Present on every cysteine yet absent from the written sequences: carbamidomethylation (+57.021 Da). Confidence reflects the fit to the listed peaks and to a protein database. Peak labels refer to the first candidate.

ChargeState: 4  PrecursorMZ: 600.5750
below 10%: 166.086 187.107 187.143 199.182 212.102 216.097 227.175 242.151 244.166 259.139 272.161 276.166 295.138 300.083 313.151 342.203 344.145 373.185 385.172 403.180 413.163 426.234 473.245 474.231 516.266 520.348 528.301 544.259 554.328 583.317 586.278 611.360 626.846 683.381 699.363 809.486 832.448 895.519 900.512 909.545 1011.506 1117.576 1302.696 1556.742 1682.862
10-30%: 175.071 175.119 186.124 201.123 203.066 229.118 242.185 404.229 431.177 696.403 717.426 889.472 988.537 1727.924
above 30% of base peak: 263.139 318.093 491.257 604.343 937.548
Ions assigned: 175.119: y1, 276.166: y2, 404.229: y3, 491.257: y4, 604.343: y5, 717.426: y6, 832.448: y7, 889.472: y8, 988.537: y9, 1117.576: y10, 1302.696: y12, 1727.924: y16, 203.066: b2, 318.093: b3, 431.177: b4, 544.259: b5, 1682.862: b16, 259.139: y2-NH3, 473.245: y4-H2O, 474.231: y4-NH3, 300.083: b3-H2O, 413.163: b4-H2O, 175.071: a2, 403.180: a4, 516.266: a5, 186.124: int. GK, 199.182: int. II-CO, 201.123: int. IS, 212.102: int. PN, 216.097: int. NT, 227.175: int. II, 229.118: int. DI, 242.185: int. IK, 272.161: int. TIG, 295.138: int. PNT-H2O, 313.151: int. PNT, 342.203: int. DII, 344.145: int. DDI, 426.234: int. PNTI
Top hit: SDDIIKPNTIGKEVGDIISQTR
Chance of being right: 99%
PTMs: none | Matched intensity: 73% | Taxon: Verticillium dahliae

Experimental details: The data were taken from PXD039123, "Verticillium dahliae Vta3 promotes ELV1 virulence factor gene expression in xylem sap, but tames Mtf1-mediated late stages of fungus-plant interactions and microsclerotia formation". Origin (species): Verticillium dahliae JR2. Sample details: strain: JR2; material: mycelium; medium: potato dextrose medium; time: 5 days growth; extract: GFP-Trap pull-down eluate. The digesting enzyme was trypsin. Mass spectrometer: Q Exactive HF. The software merged each recognised isotope cluster into one peak at charge 1.